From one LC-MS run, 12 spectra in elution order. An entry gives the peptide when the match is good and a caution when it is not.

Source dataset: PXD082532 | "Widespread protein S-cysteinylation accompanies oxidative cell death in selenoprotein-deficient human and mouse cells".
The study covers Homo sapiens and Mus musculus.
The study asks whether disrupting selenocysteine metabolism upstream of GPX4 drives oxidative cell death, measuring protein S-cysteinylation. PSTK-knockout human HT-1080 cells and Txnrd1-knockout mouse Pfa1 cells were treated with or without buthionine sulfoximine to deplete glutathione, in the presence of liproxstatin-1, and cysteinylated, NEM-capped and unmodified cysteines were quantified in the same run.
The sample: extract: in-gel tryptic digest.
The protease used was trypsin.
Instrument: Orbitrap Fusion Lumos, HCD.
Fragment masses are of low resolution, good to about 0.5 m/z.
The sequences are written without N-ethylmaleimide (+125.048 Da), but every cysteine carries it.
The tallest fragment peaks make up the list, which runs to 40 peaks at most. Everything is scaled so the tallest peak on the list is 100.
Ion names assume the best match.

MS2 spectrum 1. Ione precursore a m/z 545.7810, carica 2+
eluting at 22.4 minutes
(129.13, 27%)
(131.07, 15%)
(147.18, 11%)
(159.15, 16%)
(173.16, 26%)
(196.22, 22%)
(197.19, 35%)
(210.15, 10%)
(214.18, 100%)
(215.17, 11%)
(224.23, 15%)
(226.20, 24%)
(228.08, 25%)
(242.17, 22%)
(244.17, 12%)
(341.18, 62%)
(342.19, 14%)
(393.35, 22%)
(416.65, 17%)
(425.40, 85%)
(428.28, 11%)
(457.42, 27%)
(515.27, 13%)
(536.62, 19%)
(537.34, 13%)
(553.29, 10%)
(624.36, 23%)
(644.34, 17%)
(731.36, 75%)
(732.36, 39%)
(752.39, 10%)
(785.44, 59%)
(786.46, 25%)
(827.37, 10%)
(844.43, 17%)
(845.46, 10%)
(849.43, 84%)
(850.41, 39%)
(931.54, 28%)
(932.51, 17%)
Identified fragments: [(147.18, "y1"), (244.17, "y2"), (341.18, "y3"), (428.28, "y4"), (515.27, "y5"), (644.34, "y6"), (731.36, "y7"), (844.43, "y8"), (931.54, "y9"), (159.15, "b2"), (129.13, "y1-H2O"), (226.20, "y2-H2O"), (457.42, "y9-H2O^2"), (228.08, "b3-H2O"), (131.07, "a2"), (732.36, "y7 iso1"), (845.46, "y8 iso1"), (932.51, "y9 iso1")]
Best candidate: ASSLSESSPPK isolated at M+1 (fairly high)
Matched intensity: 40%

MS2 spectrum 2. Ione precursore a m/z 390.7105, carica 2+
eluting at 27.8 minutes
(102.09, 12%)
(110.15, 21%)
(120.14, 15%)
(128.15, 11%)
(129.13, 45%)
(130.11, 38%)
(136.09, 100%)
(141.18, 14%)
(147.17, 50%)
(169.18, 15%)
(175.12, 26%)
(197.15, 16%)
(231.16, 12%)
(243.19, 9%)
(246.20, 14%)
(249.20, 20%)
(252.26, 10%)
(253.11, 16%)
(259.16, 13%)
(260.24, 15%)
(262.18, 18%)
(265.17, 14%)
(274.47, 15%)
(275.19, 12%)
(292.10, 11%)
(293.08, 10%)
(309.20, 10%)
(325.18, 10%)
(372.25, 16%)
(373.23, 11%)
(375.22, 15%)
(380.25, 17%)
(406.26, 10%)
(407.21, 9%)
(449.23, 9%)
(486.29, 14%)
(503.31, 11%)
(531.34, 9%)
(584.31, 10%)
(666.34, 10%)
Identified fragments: -
Best candidate: no reliable match

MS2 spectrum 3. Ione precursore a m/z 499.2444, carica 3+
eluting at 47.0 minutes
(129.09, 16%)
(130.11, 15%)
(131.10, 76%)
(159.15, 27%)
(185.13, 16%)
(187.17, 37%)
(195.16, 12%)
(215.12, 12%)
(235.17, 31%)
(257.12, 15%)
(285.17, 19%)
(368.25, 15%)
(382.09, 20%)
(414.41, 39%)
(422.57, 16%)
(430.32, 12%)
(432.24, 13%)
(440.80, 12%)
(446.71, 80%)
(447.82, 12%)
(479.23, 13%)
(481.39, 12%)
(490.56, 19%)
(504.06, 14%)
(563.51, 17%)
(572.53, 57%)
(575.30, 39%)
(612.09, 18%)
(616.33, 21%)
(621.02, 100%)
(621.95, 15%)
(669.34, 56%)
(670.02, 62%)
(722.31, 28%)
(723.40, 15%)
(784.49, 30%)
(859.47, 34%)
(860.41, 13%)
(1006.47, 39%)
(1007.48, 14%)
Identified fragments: [(432.24, "y4"), (859.47, "y9"), (430.32, "y9^2"), (479.23, "y10^2"), (621.02, "y14^2"), (669.34, "y15^2"), (159.15, "b2"), (504.06, "b12^2"), (129.09, "y1-H2O"), (446.71, "b11-H2O^2"), (131.10, "a2"), (285.17, "a4"), (860.41, "y9 iso1")]
Best candidate: GTPGVAGPSGEPGMPGK (low)

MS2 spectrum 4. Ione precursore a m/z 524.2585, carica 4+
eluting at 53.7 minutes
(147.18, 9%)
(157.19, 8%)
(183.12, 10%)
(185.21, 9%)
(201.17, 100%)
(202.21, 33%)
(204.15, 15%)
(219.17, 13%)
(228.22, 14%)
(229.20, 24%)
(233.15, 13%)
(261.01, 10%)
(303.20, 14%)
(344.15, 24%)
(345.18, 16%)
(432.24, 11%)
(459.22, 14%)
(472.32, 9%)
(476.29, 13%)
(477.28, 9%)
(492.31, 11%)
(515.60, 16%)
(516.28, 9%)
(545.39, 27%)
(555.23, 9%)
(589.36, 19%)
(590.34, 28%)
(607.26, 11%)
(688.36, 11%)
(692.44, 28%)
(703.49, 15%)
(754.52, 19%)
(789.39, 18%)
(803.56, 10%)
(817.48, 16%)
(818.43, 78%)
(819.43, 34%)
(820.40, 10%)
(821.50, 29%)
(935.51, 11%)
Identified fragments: -
Best candidate: unidentified

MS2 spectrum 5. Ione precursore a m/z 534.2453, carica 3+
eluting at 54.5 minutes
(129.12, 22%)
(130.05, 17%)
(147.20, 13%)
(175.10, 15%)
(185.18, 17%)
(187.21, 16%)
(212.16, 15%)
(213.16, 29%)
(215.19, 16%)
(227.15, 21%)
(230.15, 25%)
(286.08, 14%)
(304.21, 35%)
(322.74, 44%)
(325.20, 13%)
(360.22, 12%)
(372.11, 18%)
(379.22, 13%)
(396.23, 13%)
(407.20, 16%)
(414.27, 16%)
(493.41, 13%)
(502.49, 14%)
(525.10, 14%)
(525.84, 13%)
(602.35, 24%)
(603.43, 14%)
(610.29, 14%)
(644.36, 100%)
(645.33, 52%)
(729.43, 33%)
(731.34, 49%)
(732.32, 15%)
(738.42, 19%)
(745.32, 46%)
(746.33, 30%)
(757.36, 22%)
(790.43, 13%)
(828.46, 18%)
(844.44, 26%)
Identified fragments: -
Best candidate: unidentified

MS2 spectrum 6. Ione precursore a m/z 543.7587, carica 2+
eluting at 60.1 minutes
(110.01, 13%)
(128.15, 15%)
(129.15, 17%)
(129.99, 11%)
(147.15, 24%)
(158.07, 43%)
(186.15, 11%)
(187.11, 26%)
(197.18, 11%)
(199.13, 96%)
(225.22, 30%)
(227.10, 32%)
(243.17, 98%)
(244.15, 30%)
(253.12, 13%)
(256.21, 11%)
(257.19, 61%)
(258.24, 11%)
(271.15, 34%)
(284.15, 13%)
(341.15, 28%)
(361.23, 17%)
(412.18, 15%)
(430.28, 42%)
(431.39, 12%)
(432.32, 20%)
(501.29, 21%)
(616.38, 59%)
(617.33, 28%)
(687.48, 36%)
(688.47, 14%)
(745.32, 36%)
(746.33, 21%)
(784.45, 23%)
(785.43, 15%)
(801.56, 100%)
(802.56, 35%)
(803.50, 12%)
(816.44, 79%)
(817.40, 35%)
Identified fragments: -
Best candidate: not identified

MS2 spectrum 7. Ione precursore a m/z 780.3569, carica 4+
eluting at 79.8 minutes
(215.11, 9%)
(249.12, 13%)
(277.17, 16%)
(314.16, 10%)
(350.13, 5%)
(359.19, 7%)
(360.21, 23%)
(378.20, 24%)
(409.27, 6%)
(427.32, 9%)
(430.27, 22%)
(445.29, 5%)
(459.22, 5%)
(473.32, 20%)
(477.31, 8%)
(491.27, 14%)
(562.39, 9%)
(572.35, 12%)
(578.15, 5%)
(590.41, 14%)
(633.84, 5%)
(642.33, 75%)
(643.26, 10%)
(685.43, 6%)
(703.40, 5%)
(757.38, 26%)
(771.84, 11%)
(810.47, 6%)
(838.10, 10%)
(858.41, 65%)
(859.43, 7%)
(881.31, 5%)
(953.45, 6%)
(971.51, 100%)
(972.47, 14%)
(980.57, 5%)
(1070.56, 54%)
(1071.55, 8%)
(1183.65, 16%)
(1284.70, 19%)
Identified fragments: -
Best candidate: unidentified

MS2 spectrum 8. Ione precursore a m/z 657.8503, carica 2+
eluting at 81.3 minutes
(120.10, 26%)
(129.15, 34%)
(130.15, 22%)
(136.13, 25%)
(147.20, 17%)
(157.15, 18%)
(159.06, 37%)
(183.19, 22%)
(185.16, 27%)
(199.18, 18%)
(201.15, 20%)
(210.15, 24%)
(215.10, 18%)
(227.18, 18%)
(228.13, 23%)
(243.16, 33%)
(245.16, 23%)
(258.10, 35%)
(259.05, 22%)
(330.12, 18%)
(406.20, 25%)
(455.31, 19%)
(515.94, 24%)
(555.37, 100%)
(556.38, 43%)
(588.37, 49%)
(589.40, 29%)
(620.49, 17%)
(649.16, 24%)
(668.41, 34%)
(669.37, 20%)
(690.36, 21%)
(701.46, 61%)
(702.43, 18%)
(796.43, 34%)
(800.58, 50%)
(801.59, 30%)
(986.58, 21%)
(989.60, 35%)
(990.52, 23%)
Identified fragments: -
Best candidate: not identified

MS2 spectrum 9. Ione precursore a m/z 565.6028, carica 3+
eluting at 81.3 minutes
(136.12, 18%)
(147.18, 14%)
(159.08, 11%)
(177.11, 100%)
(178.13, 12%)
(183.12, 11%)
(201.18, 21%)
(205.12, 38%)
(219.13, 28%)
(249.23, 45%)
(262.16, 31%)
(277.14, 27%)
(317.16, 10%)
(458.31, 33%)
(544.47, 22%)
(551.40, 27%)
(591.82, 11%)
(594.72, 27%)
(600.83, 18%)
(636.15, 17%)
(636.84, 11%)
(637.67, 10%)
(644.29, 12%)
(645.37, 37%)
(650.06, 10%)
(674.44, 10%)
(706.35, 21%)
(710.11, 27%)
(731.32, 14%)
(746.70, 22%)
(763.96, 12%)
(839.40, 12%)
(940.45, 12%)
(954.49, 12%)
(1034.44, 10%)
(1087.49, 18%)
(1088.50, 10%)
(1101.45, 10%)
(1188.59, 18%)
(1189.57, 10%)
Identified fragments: -
Best candidate: none found

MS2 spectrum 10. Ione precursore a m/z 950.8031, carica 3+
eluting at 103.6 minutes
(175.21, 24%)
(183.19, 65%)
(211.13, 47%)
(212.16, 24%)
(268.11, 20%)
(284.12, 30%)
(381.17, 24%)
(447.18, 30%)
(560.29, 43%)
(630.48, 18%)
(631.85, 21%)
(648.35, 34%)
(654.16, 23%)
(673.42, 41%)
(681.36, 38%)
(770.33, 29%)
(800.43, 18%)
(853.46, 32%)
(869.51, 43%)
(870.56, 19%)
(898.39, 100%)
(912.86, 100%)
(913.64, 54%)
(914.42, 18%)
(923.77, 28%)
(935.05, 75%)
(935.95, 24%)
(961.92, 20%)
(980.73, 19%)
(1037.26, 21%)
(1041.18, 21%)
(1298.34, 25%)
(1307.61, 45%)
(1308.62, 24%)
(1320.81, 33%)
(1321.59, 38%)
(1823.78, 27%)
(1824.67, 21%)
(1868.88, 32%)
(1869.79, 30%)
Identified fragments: -
Best candidate: not identified

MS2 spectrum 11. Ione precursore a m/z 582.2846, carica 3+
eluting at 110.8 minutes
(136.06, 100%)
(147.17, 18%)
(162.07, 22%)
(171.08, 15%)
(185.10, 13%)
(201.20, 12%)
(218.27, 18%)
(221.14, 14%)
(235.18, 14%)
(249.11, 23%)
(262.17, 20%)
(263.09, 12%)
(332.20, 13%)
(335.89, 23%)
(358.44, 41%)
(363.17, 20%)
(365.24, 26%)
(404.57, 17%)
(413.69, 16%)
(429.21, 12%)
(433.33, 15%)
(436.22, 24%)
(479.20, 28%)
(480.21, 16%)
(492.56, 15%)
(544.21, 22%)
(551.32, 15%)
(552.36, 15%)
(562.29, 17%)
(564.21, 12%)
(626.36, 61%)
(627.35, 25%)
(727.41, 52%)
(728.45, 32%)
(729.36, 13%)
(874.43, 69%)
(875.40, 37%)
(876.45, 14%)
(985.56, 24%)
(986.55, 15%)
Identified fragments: -
Best candidate: unknown

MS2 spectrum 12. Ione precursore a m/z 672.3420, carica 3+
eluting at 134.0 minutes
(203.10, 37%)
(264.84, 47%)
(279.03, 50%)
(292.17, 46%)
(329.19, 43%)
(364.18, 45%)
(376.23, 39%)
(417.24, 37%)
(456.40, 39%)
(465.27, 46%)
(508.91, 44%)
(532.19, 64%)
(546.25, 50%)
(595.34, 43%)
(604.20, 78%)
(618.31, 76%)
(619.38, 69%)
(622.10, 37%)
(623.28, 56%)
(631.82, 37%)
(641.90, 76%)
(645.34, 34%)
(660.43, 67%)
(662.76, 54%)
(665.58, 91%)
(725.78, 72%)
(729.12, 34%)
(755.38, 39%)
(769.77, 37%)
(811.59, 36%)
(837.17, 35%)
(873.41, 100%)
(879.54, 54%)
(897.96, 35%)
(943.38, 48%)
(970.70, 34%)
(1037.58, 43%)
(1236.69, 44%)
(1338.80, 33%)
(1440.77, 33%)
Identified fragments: -
Best candidate: no confident match